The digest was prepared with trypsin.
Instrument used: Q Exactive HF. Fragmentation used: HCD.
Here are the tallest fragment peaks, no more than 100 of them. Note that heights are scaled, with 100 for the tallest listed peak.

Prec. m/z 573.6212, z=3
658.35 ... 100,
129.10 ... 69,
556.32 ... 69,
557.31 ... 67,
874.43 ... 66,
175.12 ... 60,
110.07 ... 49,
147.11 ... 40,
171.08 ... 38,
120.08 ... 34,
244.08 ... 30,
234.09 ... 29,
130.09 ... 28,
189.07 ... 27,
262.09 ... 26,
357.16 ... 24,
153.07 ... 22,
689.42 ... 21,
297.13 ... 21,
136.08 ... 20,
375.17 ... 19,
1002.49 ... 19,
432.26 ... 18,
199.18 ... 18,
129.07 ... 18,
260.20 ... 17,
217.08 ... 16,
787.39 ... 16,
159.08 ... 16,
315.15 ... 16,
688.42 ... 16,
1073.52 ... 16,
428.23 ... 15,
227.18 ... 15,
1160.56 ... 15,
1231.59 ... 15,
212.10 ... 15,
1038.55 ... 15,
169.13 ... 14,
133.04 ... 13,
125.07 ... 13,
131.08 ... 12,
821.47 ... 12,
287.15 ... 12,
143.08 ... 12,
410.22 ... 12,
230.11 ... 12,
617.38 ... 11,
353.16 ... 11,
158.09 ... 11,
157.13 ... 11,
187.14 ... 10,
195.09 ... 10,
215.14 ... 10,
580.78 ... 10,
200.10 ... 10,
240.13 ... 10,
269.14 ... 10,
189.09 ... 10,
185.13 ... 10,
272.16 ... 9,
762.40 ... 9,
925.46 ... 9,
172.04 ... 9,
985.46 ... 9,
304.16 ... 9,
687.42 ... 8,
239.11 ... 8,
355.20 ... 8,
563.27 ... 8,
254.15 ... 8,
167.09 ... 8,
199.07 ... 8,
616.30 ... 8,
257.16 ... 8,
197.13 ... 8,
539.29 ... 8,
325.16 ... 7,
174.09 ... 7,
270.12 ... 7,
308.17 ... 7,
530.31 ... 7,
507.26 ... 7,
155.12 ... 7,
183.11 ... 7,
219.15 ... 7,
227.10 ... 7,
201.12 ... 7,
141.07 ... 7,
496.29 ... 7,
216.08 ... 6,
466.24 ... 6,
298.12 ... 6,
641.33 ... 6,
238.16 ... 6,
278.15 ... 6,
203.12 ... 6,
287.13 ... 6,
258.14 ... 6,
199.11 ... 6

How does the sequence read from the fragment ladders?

The precursor, m/z 573.6212 with charge state 3+, has neutral mass 1717.842 Da.

The y series is read from the C-terminus and starts from water plus a proton (19.018):
y1 175.12: +156.10 = R
y2 304.16: +129.04 = E
y3 432.26: +128.10 = K
y5 658.35: +226.09 = a gap that could be E + P
y6 787.39: +129.04 = E
y7 874.43: +87.04 = S
y8 1002.49: +128.06 = Q
y9 1073.52: +71.03 = A
y10 1160.56: +87.04 = S
y11 1231.59: +71.03 = A
From the final y ion to the whole peptide (MH+): 487.26 = residues not identified by this step

b series, N-terminal end first, starting from the mass of a proton (1.007):
b2 262.09: +261.08 = a gap that could be C(+57.02) + T, or M(+15.99) + N
b3 375.17: +113.08 = L/I

From b 375.17, y 1231.59 and the neutral mass: 113.10 = L/I

Partial sequence: <261.08>LLASAQSE<226.09>KER. Leu and Ile weigh the same, so both are written L.

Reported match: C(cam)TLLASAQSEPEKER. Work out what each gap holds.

- C(cam)T: calculated 261.078, observed 261.08
- PE: calculated 226.095, observed 226.09
The peptide's calculated mass is 1717.830 Da.

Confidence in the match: almost certain
What each peak is:
| m/z | ion |
|---|---|
| 658.35 | y5+ |
| 874.43 | y7+ |
| 175.12 | y1+ |
| 244.08 | b2-H2O+ |
| 234.09 | a2+ |
| 262.09 | b2+ |
| 357.16 | b3-H2O+ |
| 375.17 | b3+ |
| 1002.49 | y8+ |
| 432.26 | y3+ |
| 787.39 | y6+ |
| 1073.52 | y9+ |
| 1160.56 | y10+ |
| 1231.59 | y11+ |
| 212.10 | internal-ASA-H2O |
| 133.04 | a1+ |
| 230.11 | internal-ASA |
| 158.09 | y1-NH3+ |
| 580.78 | y10++ |
| 272.16 | internal-LAS |
| 985.46 | y8-NH3+ |
| 304.16 | y2+ |
| 355.20 | internal-PEK |
| 254.15 | internal-LAS-H2O |
| 616.30 | y11++ |
| 641.33 | y5-NH3+ |
| 287.13 | y2-NH3+ |